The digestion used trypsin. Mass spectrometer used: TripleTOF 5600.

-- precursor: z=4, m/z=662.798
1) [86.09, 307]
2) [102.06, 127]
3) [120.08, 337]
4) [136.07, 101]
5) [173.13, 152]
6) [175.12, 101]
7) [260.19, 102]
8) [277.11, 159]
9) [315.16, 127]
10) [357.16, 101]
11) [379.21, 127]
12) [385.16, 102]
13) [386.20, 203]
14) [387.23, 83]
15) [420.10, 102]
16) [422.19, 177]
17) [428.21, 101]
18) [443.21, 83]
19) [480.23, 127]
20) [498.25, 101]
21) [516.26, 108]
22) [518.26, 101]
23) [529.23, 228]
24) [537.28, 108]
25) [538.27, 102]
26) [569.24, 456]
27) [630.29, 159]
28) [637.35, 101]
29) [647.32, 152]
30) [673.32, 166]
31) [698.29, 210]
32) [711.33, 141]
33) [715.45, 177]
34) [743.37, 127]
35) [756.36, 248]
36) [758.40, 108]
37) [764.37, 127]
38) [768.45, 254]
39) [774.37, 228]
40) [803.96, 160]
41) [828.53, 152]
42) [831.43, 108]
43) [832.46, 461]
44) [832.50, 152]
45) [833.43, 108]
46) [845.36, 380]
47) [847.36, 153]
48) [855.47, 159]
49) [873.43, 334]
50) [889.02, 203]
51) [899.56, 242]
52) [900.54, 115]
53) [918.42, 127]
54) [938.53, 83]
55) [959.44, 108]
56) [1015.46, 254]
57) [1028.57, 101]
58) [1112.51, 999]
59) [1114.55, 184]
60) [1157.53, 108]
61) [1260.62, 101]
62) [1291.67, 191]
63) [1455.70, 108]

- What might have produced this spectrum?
  #1 SLNAFNVGDDC[Carbamidomethyl]PVFPGLFEFC[Carbamidomethyl]SR - high, 99%

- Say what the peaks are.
  1112.51 [y9], 569.24 [y4], 845.36 [y6], 120.08 [Imm-F], 86.09 [Imm-L/I], 1015.46 [y8], 698.29 [y5], 386.20 [b4], 422.19 [y3], 630.29 [y10^2+], 647.32 [b6], 173.13 [a2], 102.06 [Imm-E], 315.16 [b3], 918.42 [b9], 1455.70 [y12], 175.12 [y1], 357.16 [internal C[Carbamidomethyl]PV]

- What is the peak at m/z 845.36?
  The peak at m/z 845.36 comes from y6, that is, the last 6 residues (FEFCSR), charge 1+.

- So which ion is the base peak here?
  m/z 1112.51 corresponds to y9, i.e. the last 9 residues (PGLFEFCSR), charge 1+.

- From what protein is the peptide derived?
  Histone deacetylase 3 (HDAC3, O15379), residues 84 to 106.

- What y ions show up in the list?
  y1, y3, y4, y5, y6, y8, y9, y10 and y12.